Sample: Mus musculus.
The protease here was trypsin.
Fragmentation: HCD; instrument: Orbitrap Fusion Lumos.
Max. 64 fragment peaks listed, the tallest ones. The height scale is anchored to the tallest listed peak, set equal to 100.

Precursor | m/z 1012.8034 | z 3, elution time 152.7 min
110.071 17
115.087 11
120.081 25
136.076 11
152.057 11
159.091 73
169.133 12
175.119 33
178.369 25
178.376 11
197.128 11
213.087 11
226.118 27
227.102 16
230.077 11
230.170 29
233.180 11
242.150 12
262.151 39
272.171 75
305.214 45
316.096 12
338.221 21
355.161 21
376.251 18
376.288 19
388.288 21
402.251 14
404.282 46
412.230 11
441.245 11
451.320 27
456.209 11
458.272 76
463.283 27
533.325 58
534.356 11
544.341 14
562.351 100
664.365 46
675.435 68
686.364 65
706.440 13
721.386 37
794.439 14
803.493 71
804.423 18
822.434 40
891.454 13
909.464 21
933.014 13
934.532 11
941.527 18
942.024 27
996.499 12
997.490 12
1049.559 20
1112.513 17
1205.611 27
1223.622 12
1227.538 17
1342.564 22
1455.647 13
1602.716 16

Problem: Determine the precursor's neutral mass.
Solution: (m/z − 1.00728) × 3 = 3035.388 Da.

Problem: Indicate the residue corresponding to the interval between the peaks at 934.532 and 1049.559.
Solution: Observed 115.027, residue mass 115.027, matched to aspartate (D).

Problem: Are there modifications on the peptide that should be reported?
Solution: Yes. To report: a TMTpro tag on the N-terminus and phosphorylation on S16.

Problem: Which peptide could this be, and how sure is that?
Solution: (+304.21)-ASVLQMDSSIFLDDDS(+79.97)NQPMPVSR
Certainty: 99%

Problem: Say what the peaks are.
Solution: y1 175.119; y2 262.151; y4 458.272; y6 686.364; b1 376.251; b2 463.283; b3 562.351; b4 675.435; b5 803.493; b6 934.532; b7 1049.559; b9 1223.622; y4-17 441.245; y9-98 997.490; y10-98 1112.513; y11-98 1227.538; y12-98 1342.564; y13-98 1455.647; y14-98 1602.716; b3-18 544.341; b9-18 1205.611; a3 534.356; internal-PV-28 169.133; internal-PV 197.128; internal-QP 226.118; internal-LQ 242.150; imm(F) 120.081; tag ion 305.214

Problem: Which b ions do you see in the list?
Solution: b1, b2, b3, b4, b5, b6, b7 and b9.

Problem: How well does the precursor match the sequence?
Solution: Theoretical m/z 1012.8053; mass error -1.9 ppm.